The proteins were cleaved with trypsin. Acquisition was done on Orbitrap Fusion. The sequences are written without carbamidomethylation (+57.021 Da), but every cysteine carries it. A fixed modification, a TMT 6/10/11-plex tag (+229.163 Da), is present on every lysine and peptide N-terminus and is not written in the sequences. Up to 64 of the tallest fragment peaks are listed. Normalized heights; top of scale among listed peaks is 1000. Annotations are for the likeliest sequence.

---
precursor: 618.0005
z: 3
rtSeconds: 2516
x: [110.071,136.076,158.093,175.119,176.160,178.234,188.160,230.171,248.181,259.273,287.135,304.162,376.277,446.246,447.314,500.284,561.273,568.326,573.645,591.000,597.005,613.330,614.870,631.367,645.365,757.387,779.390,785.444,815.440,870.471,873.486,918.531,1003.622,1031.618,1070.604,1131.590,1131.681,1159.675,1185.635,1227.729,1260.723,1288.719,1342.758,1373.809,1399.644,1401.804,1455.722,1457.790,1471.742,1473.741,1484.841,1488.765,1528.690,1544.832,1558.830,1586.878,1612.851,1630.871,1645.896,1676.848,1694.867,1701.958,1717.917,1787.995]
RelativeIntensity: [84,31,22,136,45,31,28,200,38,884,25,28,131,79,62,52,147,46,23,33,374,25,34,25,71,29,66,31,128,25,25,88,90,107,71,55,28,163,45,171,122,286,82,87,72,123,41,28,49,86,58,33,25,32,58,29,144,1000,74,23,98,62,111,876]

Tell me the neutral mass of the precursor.
1850.980 Da, calculated as (m/z − 1.00728) × 3.

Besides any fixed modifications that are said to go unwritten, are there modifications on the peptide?
Yes; oxidation on M9.

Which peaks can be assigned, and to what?
ion	m/z
b7	1288.719
whole tag	230.171
y8-CH4SO	1227.729
b6	1159.675
b3	561.273
y1	175.119
b8	1401.804
a7	1260.723
b5	1031.618
a5	1003.622
b4	918.531
a8	1373.809
y9-CH4SO	1342.758
b2	446.246
b9-CH4SO	1484.841
y4-CH4SO	500.284
y6-CH4SO	757.387
y2	304.162
a6	1131.681
y10-CH4SO	1457.790
y7-CH4SO	870.471
y2-NH3	287.135
y1-NH3	158.093

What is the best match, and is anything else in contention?
TDDKIQELM(+15.99)ER
How sure: 99%